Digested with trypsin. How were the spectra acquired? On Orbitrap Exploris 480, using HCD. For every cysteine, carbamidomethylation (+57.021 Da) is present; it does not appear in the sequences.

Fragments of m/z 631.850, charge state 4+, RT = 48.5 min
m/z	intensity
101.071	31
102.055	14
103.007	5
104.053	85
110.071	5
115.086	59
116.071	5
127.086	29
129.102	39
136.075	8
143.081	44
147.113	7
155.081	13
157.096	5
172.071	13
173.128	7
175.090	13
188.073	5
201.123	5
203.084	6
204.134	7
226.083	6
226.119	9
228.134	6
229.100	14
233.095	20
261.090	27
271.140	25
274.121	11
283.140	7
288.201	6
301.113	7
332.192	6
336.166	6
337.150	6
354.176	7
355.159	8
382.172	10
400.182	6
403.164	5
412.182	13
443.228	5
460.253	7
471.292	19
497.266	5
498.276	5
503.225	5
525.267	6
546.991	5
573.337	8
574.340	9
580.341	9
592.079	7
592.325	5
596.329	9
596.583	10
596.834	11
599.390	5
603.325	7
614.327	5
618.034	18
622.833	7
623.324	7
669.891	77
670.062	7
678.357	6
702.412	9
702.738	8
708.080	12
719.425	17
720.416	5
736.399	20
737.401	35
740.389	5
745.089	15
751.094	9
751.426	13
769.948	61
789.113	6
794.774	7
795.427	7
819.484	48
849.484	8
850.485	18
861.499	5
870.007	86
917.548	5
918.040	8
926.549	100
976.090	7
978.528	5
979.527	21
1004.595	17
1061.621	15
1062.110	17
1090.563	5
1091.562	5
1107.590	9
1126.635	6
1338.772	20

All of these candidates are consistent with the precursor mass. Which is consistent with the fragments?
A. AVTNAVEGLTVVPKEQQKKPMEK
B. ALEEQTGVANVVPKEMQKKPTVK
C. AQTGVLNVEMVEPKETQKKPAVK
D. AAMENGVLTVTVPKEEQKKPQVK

Candidate D: AAMENGVLTVTVPKEEQKKPQVK. Matched b and y ions: 1 for A, 1 for B, 1 for C and 22 for D.

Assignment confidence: 0.99
Fragment assignments:
  101.071 Q immonium
  102.055 E immonium
  104.053 M immonium
  115.086 a2+
  129.102 y1-H2O+
  143.081 b2+
  147.113 y1+
  157.096 int GV
  172.071 int NG
  173.128 int TV-CO
  175.090 int AM-CO
  201.123 int TV
  203.084 int AM
  226.119 int PQ
  228.134 int QV
  233.095 int ME-CO
  261.090 int ME
  271.140 int NGV
  274.121 b3+
  301.113 int ENG
  400.182 int ENGV
  403.164 b4+
  471.292 y4+
  580.341 y15+++
  596.329 y21++++
  596.583 y21++++ isotope
  596.834 y21++++ 2nd isotope
  599.390 y5+
  618.034 y16+++
  669.891 y11++
  670.062 y18+++
  708.080 y19+++
  719.425 y12++
  740.389 int PKEEQK
  751.094 y20+++
  751.426 y20+++ isotope
  769.948 y13++
  794.774 y21+++
  819.484 y14++
  861.499 y15-NH3++
  870.007 y15++
  917.548 y16-H2O++
  918.040 y16-NH3++
  926.549 y16++
  976.090 y17++
  1004.595 y18++
  1061.621 y19++
  1338.772 y11+